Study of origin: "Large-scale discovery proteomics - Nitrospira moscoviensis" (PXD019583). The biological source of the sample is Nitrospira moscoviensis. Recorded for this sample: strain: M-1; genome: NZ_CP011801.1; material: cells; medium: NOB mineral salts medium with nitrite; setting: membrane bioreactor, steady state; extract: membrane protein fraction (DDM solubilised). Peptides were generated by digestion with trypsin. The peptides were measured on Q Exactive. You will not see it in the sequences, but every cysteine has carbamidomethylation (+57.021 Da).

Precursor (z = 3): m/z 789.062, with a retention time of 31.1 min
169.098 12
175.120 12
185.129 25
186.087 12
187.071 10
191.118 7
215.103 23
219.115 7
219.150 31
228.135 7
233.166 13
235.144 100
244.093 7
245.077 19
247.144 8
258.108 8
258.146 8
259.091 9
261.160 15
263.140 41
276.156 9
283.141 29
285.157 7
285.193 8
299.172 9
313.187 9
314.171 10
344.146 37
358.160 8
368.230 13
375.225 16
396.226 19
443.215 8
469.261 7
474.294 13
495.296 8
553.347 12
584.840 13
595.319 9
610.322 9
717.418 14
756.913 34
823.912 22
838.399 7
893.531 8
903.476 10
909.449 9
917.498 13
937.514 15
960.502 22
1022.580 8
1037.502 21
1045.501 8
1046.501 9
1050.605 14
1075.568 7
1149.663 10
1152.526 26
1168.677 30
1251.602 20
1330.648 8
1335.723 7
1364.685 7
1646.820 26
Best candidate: YVVDEIPANLVDQANEYREK [0.99]
PTMs: none | Backbone bonds with an ion: 10 of 19 | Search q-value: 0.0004 | Organism: Nitrospira moscoviensis
Fragment assignments:
- a2, 235.14
- y2-H2O, 258.15
- b2, 263.14
- y2, 276.16
- int(PAN), 283.14
- int(ANL), 299.17
- int(VDE), 344.15
- int(DEI), 358.16
- int(IPAN), 396.23
- int(PANLV), 495.30
- y4, 595.32
- int(PANLVD), 610.32
- y14(2+), 823.91
- y6, 838.40
- y7, 909.45
- y8, 1037.50
- y9, 1152.53
- y10, 1251.60
- y11, 1364.69
- y14, 1646.82
Probably co-isolated: ALEEPIRQIVANAGGEGSVVVEK (3+, m/z 789.10): b2 185.13, b3 314.17, y3 375.23, b4 443.22, y4 474.29, y7 717.42, y9 903.48, b8 937.51, y10 960.50, b10 1149.66